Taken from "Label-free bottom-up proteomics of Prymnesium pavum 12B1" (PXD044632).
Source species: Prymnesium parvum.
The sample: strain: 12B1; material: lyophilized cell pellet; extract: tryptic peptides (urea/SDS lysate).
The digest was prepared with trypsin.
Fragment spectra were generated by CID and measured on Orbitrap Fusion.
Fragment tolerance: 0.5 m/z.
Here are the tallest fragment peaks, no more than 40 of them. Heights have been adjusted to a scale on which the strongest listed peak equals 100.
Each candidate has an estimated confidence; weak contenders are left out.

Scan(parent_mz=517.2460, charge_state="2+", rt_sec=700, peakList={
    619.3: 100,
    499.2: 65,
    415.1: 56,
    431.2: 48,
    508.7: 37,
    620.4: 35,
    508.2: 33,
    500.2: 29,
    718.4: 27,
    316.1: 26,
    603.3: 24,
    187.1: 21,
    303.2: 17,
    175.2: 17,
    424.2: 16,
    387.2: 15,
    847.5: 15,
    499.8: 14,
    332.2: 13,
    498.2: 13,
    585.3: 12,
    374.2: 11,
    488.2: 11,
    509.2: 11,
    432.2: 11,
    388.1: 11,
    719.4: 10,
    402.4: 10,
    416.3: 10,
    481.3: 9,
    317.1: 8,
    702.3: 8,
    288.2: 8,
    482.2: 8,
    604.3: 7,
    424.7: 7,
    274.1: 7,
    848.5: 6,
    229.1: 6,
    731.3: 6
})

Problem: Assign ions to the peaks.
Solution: 175.2 [y1], 303.2 [y2], 374.2 [y3], 431.2 [y4], 619.3 [y6], 718.4 [y7], 847.5 [y8], 424.2 [y8^2+], 187.1 [b2], 316.1 [b3], 415.1 [b4], 603.3 [b6], 731.3 [b8], 498.2 [b5-H2O], 585.3 [b6-H2O], 288.2 [a3], 387.2 [a4], 488.2 [a5], 508.7 [prec-H2O^2+], 416.3 [b4 13C], 432.2 [y4 13C], 604.3 [b6 13C], 620.4 [y6 13C], 719.4 [y7 13C], 848.5 [y8 13C]

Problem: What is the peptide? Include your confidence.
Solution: GEEVTSGAQR [firm]

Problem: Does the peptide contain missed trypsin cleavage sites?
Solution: Missed sites: 0.

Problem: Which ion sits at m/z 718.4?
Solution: It is y7 at m/z 718.4: the last 7 residues (VTSGAQR), charge 1+.